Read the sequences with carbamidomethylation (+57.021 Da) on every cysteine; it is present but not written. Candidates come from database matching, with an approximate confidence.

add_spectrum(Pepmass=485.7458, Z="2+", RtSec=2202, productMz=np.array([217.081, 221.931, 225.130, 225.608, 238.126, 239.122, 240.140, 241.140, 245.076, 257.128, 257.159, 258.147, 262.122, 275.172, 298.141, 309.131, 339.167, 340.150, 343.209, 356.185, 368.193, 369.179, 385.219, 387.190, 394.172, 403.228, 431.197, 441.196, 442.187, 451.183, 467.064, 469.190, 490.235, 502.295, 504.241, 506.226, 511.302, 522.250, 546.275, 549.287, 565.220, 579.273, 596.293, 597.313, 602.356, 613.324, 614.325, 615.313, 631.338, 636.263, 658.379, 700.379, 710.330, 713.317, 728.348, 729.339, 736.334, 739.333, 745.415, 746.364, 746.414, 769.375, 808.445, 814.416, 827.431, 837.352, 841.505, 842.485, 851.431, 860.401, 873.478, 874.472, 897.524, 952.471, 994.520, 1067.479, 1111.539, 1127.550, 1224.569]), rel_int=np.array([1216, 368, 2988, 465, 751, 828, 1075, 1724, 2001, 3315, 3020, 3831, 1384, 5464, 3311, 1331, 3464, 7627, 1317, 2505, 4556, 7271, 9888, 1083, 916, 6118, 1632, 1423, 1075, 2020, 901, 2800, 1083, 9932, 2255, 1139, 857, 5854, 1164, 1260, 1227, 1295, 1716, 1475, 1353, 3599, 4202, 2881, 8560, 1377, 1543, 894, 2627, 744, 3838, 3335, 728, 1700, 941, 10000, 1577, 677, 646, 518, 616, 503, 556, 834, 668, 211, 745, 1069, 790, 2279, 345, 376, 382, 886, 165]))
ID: [-17.0265]-QLDEVQQK (confident, 99%)
Modifications: cyclisation to pyroglutamate on the N-terminus | Monoisotopic mass: 969.4767 Da | Precursor mass error: +0.3 ppm | Cleavages seen: 5 of 7 | Source protein: Protein HemX (hemX, P09127) | Location: 114-121 | Taxon: Escherichia coli | Observed mass: 969.477 Da | Residues the ladder does not order: Q1-L2, Q7-K8
Peak assignments: 257.159 is y2-18 | 275.172 is y2 | 340.150 is b3 | 385.219 is y3-18 | 403.228 is y3 | 441.196 is a4 | 451.183 is b4-18 | 469.190 is b4 | 502.295 is y4 | 613.324 is y5-18 | 631.338 is y5 | 728.348 is y6-18 | 729.339 is y6-17 | 746.364 is y6

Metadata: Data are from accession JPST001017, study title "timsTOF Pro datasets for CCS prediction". The biological source of the sample is Escherichia coli. Enzyme: trypsin. MS used: timsTOF Pro.